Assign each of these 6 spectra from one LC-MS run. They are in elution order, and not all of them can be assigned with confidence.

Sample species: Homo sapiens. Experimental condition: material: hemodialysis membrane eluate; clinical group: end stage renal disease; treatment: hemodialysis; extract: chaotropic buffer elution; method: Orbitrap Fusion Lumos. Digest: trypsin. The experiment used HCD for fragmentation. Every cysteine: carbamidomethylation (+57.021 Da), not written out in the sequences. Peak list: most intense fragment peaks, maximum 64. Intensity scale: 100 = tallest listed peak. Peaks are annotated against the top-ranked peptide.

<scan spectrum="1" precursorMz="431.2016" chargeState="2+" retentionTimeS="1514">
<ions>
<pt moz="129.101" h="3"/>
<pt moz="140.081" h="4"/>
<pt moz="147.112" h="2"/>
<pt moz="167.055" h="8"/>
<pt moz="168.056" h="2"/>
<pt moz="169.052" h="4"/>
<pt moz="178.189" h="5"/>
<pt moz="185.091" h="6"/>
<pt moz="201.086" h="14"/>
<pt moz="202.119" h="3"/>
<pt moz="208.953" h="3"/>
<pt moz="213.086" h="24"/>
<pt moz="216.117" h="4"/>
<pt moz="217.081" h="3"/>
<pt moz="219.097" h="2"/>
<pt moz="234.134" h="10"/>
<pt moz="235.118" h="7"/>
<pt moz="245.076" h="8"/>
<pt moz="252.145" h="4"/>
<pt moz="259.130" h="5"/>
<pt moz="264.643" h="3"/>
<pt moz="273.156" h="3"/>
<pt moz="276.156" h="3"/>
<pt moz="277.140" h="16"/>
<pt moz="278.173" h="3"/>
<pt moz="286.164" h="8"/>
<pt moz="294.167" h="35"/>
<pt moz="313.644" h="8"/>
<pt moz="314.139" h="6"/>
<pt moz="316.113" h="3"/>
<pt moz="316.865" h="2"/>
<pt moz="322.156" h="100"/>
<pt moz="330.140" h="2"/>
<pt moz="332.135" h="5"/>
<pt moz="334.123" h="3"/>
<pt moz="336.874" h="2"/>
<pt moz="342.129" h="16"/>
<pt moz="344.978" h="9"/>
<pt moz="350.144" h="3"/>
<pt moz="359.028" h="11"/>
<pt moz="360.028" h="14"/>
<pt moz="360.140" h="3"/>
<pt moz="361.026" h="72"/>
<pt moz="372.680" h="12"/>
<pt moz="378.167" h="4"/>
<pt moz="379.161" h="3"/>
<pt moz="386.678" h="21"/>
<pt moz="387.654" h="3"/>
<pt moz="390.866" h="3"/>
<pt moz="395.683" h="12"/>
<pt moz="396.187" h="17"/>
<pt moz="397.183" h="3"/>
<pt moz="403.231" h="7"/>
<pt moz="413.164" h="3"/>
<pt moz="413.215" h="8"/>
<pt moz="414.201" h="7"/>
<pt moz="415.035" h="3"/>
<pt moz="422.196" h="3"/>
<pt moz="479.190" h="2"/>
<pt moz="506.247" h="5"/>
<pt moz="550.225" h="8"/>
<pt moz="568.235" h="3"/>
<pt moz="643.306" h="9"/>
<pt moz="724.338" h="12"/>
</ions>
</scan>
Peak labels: y2 = 219.097 | y3 = 334.123 | y5 = 568.235 | y6 = 724.338 | b2 = 294.167 | b4^2+ = 264.643 | b5 = 643.306 | b5^2+ = 322.156 | b6^2+ = 386.678 | y2-H2O = 201.086 | y3-H2O = 316.113 | y4-H2O = 413.164 | y5-H2O = 550.225 | b2-H2O = 276.156 | b2-NH3 = 277.140 | b3-H2O = 413.215 | b3-NH3 = 414.201 | b5-NH3^2+ = 313.644 | b6-NH3^2+ = 378.167 | a3 = 403.231 | precursor-H2O^2+ = 422.196 | int. PD-CO = 185.091 | int. PD = 213.086 | int. DE-CO = 217.081 | int. HP = 235.118 | int. DE = 245.076 | int. PDE = 342.129 | int. HPD = 350.144 | int. HPDE = 479.190 | int. RHPD = 506.247
Top hit: HRHPDEA
Conf.: 95%
Calculated mass: 860.3889 Da
Error: -0.3 ppm
Specificity: one end was not made by the enzyme
Residues whose order the peaks leave open: H3-P4

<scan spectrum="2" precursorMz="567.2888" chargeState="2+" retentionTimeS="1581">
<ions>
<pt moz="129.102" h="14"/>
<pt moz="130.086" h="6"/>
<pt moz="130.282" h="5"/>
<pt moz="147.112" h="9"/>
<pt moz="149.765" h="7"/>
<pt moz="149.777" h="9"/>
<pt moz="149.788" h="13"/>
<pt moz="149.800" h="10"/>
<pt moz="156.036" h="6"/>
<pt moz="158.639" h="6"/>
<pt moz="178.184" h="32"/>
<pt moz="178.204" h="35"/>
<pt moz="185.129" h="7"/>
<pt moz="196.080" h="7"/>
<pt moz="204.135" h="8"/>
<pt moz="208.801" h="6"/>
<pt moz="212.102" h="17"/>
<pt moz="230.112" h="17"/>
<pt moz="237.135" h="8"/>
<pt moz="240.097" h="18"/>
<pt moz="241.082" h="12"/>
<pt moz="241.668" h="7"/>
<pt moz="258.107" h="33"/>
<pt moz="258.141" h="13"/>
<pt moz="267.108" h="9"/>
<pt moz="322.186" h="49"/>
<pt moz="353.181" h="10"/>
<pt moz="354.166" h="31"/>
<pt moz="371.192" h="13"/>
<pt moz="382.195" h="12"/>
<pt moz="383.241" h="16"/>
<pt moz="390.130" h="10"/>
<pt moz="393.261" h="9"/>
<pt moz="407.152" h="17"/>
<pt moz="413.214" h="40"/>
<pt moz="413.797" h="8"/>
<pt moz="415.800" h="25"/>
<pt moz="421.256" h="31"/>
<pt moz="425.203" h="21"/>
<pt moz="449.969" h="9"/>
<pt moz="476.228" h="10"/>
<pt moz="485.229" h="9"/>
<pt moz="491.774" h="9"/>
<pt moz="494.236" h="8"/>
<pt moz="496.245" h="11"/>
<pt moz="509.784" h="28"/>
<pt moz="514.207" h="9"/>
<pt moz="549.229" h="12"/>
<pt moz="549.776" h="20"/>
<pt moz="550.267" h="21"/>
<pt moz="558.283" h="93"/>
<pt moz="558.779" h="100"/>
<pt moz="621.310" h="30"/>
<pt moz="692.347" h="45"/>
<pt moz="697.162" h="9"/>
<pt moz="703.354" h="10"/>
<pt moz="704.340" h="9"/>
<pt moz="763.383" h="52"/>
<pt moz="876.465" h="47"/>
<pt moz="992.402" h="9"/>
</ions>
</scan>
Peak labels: y1 = 147.112 | y3 = 413.214 | y4 = 550.267 | y5 = 621.310 | y6 = 692.347 | y7 = 763.383 | y7^2+ = 382.195 | y8 = 876.465 | b2 = 258.107 | b3 = 371.192 | b9^2+ = 494.236 | y1-H2O = 129.102 | y1-NH3 = 130.086 | y2-H2O = 258.141 | b2-H2O = 240.097 | b2-NH3 = 241.082 | b3-H2O = 353.181 | b3-NH3 = 354.166 | b4-NH3 = 425.203 | b5-NH3 = 496.245 | b7-H2O = 703.354 | b7-NH3 = 704.340 | b9-H2O^2+ = 485.229 | a2 = 230.112 | precursor-H2O^2+ = 558.283 | precursor-NH3^2+ = 558.779 | int. LA = 185.129 | int. HE = 267.108
Top hit: QELAAAHHEK
Conf.: 99%
Calculated mass: 1132.5625 Da
Error: +0.5 ppm
Specificity: one end was not made by the enzyme
Residues whose order the peaks leave open: Q1-E2, H8-E9

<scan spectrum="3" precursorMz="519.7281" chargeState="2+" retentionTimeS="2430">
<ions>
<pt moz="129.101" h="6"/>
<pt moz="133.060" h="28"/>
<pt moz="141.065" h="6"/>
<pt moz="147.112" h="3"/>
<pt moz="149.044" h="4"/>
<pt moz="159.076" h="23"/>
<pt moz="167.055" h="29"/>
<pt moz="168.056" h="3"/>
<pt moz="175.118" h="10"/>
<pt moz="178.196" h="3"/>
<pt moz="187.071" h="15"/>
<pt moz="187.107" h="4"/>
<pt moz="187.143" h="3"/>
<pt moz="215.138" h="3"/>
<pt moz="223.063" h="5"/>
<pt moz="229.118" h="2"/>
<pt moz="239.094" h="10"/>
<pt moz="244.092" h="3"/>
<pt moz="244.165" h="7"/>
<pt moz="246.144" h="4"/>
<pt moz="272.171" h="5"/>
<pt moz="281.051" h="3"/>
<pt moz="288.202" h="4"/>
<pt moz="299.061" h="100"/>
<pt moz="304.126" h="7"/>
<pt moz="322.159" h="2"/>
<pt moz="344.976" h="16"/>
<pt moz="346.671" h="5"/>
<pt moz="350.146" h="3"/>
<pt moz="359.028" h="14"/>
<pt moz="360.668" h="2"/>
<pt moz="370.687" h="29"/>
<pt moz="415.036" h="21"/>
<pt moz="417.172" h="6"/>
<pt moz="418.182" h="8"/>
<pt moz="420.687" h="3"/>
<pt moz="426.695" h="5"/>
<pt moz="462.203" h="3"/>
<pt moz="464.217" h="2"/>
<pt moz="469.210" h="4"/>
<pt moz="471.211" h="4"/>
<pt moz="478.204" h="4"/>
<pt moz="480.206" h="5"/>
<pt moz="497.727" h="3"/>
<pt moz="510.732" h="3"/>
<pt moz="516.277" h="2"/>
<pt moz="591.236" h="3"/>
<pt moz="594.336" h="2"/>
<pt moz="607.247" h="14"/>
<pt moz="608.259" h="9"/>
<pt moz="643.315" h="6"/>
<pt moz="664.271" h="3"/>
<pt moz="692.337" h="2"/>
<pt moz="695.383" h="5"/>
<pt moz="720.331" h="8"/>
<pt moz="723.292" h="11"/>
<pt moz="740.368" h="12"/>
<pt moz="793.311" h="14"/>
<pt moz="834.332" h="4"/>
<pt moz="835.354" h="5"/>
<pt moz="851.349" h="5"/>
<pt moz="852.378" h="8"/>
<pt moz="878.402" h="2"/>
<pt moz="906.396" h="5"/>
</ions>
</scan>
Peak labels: y1 = 133.060 | y2 = 246.144 | y7 = 852.378 | y7^2+ = 426.695 | b2 = 187.071 | b6 = 664.271 | b7 = 793.311 | b8 = 906.396 | y2-NH3 = 229.118 | y7-NH3 = 835.354 | y7-NH3^2+ = 418.182 | a2 = 159.076 | a8 = 878.402 | int. PDH = 350.146 | int. PDHQ = 478.204 | int. PDHQE = 607.247 | int. PDHQEL = 720.331
Top hit: DAPDHQELN
Conf.: 95%
Calculated mass: 1037.4414 Da
Error: +0.2 ppm
Specificity: one end was not made by the enzyme
Residues whose order the peaks leave open: D1-A2, P3-Q6

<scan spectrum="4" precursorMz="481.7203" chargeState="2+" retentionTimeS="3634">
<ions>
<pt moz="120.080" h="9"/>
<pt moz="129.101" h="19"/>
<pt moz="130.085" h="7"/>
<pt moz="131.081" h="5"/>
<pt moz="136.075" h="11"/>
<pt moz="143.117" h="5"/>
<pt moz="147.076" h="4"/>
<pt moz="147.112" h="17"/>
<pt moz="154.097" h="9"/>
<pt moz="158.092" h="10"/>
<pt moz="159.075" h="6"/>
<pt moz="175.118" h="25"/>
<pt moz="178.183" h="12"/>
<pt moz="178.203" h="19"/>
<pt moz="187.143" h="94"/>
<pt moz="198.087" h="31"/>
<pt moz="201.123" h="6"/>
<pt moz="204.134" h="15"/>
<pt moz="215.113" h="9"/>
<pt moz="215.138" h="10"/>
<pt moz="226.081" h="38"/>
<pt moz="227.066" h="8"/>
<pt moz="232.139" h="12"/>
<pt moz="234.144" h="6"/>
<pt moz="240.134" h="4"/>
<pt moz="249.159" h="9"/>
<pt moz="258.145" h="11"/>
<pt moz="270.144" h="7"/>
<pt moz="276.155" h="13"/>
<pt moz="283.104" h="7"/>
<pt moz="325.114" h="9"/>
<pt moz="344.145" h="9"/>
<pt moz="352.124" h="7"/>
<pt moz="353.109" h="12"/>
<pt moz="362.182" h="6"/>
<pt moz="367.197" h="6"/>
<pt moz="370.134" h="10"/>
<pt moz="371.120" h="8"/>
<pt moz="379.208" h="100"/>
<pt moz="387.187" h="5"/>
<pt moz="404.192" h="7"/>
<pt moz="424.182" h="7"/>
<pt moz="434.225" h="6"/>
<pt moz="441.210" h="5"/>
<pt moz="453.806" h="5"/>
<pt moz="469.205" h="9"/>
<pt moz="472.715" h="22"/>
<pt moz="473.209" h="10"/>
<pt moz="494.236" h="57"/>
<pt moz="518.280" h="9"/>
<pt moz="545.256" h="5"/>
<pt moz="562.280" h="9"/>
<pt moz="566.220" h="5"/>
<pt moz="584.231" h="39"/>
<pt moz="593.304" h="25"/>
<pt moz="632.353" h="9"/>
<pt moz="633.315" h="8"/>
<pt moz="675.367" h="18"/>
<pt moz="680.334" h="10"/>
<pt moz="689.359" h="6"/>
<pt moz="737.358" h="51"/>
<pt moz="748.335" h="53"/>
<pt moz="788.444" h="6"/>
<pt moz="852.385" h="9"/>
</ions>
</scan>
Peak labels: y1 = 175.118 | y2 = 232.139 | y3 = 379.208 | y4 = 494.236 | y5 = 593.304 | y6 = 680.334 | y7 = 737.358 | b2 = 226.081 | b3 = 283.104 | b4 = 370.134 | b5 = 469.205 | b6 = 584.231 | y1-NH3 = 158.092 | y2-NH3 = 215.113 | y3-NH3 = 362.182 | b4-H2O = 352.124 | b4-NH3 = 353.109 | b6-H2O = 566.220 | a2 = 198.087 | a5 = 441.210 | precursor-H2O^2+ = 472.715 | precursor-NH3^2+ = 473.209 | F immonium = 120.080
Top hit: QD(-h2o)GSVDFGR
Conf.: 75%

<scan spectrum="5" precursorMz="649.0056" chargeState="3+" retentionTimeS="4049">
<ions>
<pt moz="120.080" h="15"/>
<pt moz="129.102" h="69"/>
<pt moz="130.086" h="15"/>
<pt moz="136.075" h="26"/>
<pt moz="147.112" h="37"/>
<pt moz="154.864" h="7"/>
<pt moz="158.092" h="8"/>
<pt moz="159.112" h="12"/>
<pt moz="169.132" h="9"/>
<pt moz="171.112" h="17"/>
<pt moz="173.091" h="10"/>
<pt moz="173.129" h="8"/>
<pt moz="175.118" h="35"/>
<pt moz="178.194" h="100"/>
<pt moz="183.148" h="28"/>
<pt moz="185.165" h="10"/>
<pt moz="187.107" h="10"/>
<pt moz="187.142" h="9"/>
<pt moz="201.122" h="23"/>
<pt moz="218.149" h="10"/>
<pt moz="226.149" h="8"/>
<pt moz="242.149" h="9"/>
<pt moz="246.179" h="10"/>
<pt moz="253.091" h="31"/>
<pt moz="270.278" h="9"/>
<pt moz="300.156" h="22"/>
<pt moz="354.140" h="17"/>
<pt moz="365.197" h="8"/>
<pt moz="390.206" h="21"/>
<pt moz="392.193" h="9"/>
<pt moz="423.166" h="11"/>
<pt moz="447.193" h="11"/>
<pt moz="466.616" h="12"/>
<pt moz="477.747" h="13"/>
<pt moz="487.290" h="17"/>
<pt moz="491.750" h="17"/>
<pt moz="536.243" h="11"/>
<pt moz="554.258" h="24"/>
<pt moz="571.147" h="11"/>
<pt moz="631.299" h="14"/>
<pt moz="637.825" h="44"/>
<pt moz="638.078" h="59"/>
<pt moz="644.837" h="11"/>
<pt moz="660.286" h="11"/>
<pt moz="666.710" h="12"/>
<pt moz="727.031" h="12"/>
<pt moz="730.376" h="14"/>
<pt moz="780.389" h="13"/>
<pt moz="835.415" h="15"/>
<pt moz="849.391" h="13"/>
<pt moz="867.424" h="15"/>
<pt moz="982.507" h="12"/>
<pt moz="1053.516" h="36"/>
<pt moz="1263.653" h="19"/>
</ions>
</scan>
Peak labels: y1 = 147.112 | y2 = 218.149 | y7 = 780.389 | y8 = 867.424 | y10 = 1053.516 | y12 = 1263.653 | b2 = 253.091 | b3 = 354.140 | b5 = 554.258 | b7^2+ = 390.206 | y1-H2O = 129.102 | y1-NH3 = 130.086 | y2-NH3 = 201.122 | y4-NH3^2+ = 187.107 | y6-H2O^2+ = 300.156 | b4-H2O = 423.166 | b5-H2O = 536.243 | Y immonium = 136.075
Top hit: HDTSLKPISVSYNP(ox)ATAK
Conf.: 30%

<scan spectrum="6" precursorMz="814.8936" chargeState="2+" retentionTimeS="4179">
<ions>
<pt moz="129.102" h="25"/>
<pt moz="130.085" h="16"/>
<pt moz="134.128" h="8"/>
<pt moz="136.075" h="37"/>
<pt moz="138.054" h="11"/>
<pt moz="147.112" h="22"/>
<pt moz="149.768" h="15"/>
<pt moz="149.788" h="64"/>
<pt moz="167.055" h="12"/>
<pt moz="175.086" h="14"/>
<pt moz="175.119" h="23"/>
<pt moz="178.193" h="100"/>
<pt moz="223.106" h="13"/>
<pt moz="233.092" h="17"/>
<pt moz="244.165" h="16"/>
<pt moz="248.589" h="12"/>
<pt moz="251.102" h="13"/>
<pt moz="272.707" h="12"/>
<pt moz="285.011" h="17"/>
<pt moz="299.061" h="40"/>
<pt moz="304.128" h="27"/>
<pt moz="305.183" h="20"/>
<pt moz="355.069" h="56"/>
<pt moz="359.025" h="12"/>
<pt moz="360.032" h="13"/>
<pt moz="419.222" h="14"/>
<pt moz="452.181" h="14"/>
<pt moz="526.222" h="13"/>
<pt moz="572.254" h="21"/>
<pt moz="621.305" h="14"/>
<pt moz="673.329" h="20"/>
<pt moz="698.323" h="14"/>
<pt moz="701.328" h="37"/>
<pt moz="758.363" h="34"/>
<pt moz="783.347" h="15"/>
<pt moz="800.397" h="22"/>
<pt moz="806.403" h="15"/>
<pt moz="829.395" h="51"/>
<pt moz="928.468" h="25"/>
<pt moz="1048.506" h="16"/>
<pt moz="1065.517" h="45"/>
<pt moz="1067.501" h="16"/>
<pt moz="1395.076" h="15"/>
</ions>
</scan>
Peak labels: y1 = 147.112 | y3 = 305.183 | y4 = 419.222 | y5 = 621.305 | y6 = 758.363 | y7 = 829.395 | y8 = 928.468 | y9 = 1065.517 | b2 = 251.102 | b6 = 701.328 | b7 = 800.397 | y1-H2O = 129.102 | y1-NH3 = 130.085 | y9-NH3 = 1048.506 | b2-H2O = 233.092 | b3-H2O = 304.128 | a2 = 223.106 | a6 = 673.329 | Y immonium = 136.075
Top hit: YSAELHVAHW(ox)NSAK
Conf.: 75%